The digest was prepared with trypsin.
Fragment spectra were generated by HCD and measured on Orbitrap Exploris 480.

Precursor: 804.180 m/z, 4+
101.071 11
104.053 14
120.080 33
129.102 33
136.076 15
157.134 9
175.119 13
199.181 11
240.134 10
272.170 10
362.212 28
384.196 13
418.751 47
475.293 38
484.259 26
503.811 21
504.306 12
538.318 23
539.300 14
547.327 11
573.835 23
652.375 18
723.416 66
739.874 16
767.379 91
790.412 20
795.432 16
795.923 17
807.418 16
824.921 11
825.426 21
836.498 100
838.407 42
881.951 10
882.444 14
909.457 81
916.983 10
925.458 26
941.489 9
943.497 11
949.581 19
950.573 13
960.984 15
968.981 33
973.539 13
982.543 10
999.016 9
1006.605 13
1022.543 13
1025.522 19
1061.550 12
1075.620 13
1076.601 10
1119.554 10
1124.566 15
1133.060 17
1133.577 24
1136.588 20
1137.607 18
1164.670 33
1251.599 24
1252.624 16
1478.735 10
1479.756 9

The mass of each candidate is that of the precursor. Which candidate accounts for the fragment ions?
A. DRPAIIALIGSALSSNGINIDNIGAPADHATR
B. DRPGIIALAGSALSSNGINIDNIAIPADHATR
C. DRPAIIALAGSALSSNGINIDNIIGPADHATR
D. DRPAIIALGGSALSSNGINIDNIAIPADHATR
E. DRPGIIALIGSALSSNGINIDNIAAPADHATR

DRPGIIALIGSALSSNGINIDNIAAPADHATR, option E. Matches (b and y ions) = 5 for A, 10 for B, 4 for C, 4 for D and 29 for E.

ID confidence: 99%
Fragment assignments:
y1 175.12
internal-AAP 240.13
b7++ 362.21
y7++ 384.20
b8++ 418.75
b9++ 475.29
y4 484.26
b10++ 503.81
b11-H2O++ 538.32
b5 539.30
b11++ 547.33
b12-H2O++ 573.84
b6 652.38
b7 723.42
y14++ 739.87
y7 767.38
y16++ 824.92
y16++ isotope 825.43
b8 836.50
y8 838.41
y17++ 881.95
y9 909.46
b19-NH3++ 916.98
y18++ 925.46
b9 949.58
y19++ 968.98
b20-NH3++ 973.54
b10 1006.61
y10 1022.54
y20++ 1025.52
b11-H2O 1075.62
b11-NH3 1076.60
y11-NH3 1119.55
y23-NH3++ 1124.57
y23++ 1133.06
y11 1136.59
b12 1164.67
y12 1251.60
y14 1478.74